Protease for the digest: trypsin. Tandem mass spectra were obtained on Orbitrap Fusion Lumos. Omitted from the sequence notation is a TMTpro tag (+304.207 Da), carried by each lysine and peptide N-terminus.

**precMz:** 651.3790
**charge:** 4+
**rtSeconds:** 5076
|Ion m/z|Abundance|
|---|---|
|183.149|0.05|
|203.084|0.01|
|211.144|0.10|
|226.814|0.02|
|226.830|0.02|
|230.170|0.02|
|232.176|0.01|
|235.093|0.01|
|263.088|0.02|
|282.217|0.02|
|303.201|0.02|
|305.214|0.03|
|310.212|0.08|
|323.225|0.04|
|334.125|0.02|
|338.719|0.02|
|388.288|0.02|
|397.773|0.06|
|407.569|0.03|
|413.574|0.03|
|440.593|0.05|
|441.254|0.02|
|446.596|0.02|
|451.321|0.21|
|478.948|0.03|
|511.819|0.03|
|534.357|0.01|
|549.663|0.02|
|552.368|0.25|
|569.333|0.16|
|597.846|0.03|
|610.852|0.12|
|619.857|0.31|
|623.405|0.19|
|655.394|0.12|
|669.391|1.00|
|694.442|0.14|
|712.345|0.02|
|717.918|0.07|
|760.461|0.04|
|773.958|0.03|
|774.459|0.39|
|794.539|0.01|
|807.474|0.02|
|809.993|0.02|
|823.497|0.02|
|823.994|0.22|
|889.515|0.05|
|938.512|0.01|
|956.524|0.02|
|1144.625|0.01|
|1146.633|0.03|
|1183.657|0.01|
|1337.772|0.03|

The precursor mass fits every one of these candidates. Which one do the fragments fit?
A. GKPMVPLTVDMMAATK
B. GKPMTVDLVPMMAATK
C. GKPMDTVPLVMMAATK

C
Per candidate, the matched b and y ions number 10 for A, 12 for B and 16 for C.

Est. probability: 0.99
Matched peaks: 183.149 internal-PL-CO; 203.084 internal-MA; 211.144 internal-PL; 235.093 internal-MM-CO; 263.088 internal-MM; 303.201 y3-H2O(2+); 305.214 tag ion; 310.212 internal-VPL; 334.125 internal-MMA; 338.719 y4-H2O(2+); 397.773 b2(2+); 441.254 internal-PLVM; 451.321 y1; 511.819 b4(2+); 534.357 y2-H2O; 552.368 y2; 569.333 b5(2+); 610.852 b6-H2O(2+); 619.857 b6(2+); 623.405 y3; 669.391 b7(2+); 694.442 y4; 717.918 b8(2+); 774.459 b9(2+); 794.539 b2; 807.474 y5-H2O; 823.994 b10(2+); 889.515 b11(2+); 938.512 y6-H2O; 956.524 y6; 1337.772 b7